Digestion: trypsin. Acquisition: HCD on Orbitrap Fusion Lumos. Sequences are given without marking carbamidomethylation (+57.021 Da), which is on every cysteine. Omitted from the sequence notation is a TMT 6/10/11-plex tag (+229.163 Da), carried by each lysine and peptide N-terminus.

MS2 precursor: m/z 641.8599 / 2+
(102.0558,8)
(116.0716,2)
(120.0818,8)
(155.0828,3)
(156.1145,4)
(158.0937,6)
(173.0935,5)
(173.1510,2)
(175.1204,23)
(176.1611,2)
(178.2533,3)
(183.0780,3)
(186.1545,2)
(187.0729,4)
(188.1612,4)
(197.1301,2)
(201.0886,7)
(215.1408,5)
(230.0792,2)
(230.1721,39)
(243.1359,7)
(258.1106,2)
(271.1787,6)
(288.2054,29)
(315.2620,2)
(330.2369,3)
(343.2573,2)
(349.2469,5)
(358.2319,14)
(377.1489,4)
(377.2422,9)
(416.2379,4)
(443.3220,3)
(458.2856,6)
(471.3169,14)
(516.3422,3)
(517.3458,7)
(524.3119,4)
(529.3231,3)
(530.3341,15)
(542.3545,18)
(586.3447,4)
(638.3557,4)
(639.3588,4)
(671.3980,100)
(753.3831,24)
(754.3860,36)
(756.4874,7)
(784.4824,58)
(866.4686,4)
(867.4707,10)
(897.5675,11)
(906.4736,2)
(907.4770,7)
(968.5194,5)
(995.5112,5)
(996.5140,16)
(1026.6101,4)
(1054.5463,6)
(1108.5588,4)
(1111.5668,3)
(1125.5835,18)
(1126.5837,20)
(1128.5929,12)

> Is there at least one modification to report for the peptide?
No, there is none to report.

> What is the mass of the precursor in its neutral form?
Result 1281.705 Da; calc: (m/z − 1.00728) × 2.

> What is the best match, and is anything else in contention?
FFNDLEIR
Estimated confidence: 99%
Next best: none

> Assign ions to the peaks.
m/z 102.0558: immonium E
m/z 120.0818: immonium F
m/z 158.0937: y1-NH3
m/z 175.1204: y1
m/z 230.1721: tag ion
m/z 271.1787: y2-NH3
m/z 288.2054: y2
m/z 349.2469: a1
m/z 377.1489: internal FND
m/z 377.2422: b1
m/z 524.3119: b2
m/z 530.3341: y4
m/z 638.3557: b3
m/z 753.3831: b4
m/z 866.4686: b5
m/z 906.4736: y7
m/z 995.5112: b6

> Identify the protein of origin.
Glycerol operon regulatory protein (Dhaf_4386, B8FVI9), residues 77 to 84.

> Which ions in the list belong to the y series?
y1, y2, y4 and y7.

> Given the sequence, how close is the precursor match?
The deviation from the calculated m/z of 641.8533 is +10.3 ppm.